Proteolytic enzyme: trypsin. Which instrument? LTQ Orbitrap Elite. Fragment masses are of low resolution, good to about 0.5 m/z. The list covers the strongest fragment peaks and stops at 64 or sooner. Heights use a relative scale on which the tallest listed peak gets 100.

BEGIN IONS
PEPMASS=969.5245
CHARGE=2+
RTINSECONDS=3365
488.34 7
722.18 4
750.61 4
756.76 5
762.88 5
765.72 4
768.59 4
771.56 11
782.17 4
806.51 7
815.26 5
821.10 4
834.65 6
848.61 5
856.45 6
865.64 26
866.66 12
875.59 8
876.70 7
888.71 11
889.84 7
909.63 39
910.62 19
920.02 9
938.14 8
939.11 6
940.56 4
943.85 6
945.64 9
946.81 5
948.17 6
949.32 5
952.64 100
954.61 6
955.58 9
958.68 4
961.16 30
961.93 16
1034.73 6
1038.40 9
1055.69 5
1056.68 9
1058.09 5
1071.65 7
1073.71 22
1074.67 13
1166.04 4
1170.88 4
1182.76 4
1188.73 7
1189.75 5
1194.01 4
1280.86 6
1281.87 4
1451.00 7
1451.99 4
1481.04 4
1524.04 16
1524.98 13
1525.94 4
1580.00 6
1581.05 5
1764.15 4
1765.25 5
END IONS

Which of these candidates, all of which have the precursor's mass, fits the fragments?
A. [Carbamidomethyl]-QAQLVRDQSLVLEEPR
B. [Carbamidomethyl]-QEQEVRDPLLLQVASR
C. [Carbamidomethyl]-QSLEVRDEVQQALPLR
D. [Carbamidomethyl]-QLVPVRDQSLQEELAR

Candidate D. The matched b and y ions number 2 for A, 2 for B, 2 for C and 12 for D.

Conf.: 0.85
Peak identities:
488.34,y(4)
750.61,b(6)
848.61,b(7)-NH3
865.64,b(7)
866.66,b(7) isotope
945.64,y(8)
946.81,y(8) isotope
1055.69,y(9)-H2O
1056.68,y(9)-NH3
1073.71,y(9)
1074.67,y(9) isotope
1188.73,y(10)
1189.75,y(10) isotope
1451.00,b(12)
1451.99,b(12) isotope
1580.00,b(13)
1581.05,b(13) isotope
1764.15,b(15)
1765.25,b(15) isotope